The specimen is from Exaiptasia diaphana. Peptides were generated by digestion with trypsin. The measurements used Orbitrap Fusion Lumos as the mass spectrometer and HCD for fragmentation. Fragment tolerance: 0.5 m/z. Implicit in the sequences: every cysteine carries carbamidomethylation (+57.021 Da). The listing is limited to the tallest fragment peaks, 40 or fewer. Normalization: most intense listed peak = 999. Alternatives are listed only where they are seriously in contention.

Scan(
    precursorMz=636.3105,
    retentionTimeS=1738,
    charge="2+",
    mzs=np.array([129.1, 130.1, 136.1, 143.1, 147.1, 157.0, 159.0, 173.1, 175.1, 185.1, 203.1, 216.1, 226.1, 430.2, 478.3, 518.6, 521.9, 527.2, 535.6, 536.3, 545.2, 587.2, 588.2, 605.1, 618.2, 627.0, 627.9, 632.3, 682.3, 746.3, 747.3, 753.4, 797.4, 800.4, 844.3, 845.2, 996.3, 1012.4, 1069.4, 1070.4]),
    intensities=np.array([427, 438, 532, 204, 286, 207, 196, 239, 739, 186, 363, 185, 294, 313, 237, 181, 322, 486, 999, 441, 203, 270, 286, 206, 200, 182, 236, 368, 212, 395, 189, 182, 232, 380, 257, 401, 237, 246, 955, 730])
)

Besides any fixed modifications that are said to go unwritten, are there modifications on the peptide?
No reportable modification.

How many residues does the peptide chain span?
13 residues.

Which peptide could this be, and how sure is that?
TTGGGTDTSYALK (near certain)

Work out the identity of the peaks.
| m/z | ion |
|---|---|
| 129.1 | y1-H2O |
| 136.1 | imm Y |
| 147.1 | y1 |
| 175.1 | a2 |
| 185.1 | b2-H2O |
| 203.1 | b2 |
| 478.3 | y9++ |
| 535.6 | y11++ |
| 682.3 | y6 |
| 797.4 | y7 |
| 1012.4 | b11 or y10 |
| 1069.4 | y11 |
| 1070.4 | y11 isotope |

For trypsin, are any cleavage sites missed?
There are none.